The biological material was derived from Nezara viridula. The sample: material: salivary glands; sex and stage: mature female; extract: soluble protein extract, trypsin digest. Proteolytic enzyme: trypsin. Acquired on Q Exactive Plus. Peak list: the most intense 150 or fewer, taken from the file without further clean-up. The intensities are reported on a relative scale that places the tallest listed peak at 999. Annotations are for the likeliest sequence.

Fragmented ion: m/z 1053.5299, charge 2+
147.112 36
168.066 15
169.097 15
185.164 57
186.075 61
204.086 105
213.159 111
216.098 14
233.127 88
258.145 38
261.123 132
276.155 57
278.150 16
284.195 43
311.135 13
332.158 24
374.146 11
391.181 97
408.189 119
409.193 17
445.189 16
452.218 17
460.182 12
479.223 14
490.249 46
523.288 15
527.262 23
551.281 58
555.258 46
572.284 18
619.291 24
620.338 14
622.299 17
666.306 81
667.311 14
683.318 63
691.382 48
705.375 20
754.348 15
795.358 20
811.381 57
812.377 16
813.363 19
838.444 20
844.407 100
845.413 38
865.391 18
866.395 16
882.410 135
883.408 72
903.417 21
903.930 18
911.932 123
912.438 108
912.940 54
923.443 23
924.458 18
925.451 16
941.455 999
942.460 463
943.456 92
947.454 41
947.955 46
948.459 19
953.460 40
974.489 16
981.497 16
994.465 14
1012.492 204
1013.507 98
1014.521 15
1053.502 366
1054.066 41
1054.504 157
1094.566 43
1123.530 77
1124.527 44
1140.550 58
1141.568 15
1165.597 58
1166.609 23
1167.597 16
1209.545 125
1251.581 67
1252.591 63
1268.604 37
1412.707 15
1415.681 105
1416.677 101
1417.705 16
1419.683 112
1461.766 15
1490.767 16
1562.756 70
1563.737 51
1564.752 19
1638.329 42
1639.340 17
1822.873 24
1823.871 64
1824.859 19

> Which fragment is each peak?
147.11 y1 +K, 276.16 y2 +E, 391.18 y3 +D, 490.25 y4 +V, 619.29 y5 +E, 844.41 y7 +PQ, 941.46 y8 +P, 1012.49 y9 +A, 1140.55 y10 +Q, 1268.60 y11 +Q, 1415.68 y12 +F, 1562.76 y13 +F, 1822.87 y15 +PY, 911.93 y15^2, 947.45 y16^2 +A, 213.16 b2 +VL, 284.20 b3 +A, 691.38 b6 +PYF, 838.44 b7 +F, 1094.57 b9 +QQ, 1165.60 b10 +A, 258.15 y2-18, 923.44 y8-18, 1123.53 y10-17, 1251.58 y11-17, 903.42 y15-17^2, 185.16 a2, 169.10 int(AP), 233.13 int(PY-28), 261.12 int(PY), 332.16 int(APY), 408.19 int(PYF), 551.28 int(PPQEV), 555.26 int(PYFF), 666.31 int(PPQEVD), 683.32 int(PYFFQ), 811.38 int(PYFFQQ), 409.19 int(PYF) 13C, 667.31 int(PPQEVD) 13C, 845.41 y7 13C, 912.44 y15^2 13C, 912.94 y15^2 13C2, 942.46 y8 13C, 943.46 y8 13C2, 947.96 y16^2 13C, 948.46 y16^2 13C2, 1124.53 y10-17 13C, 1166.61 b10 13C, 1252.59 y11-17 13C, 1416.68 y12 13C

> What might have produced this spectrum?
* VLAPYFFQQAPPQEVDEK, confident

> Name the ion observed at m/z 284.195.
Identity of m/z 284.195: b3 - the first 3 residues (VLA), charge 1+.

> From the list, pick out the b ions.
b2, b3, b6, b7, b9 and b10.

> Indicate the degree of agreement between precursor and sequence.
Against the calculated m/z of 1053.5308, the error is -0.8 ppm.